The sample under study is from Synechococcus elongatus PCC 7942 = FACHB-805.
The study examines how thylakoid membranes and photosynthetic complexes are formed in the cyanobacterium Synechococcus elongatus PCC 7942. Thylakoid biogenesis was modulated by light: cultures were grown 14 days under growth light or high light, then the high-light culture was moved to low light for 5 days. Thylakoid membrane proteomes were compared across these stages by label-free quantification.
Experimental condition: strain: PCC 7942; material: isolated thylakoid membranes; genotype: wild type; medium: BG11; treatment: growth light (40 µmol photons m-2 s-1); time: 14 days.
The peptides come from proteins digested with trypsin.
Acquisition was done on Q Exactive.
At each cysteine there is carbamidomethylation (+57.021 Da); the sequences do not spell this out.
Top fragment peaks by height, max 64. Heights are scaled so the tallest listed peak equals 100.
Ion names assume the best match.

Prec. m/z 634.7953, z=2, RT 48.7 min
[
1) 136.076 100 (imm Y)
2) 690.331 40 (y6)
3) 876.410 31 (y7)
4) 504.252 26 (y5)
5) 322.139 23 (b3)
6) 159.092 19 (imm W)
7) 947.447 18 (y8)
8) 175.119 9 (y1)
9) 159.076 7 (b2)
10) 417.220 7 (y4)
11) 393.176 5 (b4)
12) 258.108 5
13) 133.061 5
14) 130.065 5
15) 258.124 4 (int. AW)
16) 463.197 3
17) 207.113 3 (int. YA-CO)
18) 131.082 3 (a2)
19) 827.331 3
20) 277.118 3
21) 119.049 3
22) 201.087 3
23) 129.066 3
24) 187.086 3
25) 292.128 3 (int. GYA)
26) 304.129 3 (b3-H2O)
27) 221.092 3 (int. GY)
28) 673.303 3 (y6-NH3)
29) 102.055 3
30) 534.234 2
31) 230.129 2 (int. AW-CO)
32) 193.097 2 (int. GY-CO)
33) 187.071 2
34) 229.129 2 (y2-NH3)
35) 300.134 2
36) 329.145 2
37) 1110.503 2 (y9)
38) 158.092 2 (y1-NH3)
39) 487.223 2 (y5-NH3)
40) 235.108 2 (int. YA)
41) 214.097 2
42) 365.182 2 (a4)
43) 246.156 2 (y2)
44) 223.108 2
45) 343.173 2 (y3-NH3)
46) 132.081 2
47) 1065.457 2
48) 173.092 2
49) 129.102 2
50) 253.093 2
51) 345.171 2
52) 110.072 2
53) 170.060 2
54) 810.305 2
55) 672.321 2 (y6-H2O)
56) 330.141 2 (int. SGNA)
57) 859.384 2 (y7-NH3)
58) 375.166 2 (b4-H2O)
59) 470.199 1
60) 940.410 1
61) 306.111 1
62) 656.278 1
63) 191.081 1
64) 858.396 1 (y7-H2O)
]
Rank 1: TGYAWWSGNAR
Posterior probability: 0.99
Lower-ranked matches: none close
Formula: C58H77N17O16
Calculated mass: 1267.5734 Da
Error: +2.1 ppm
Bonds covered: 8 of 10
Measured neutral mass: 1267.576 Da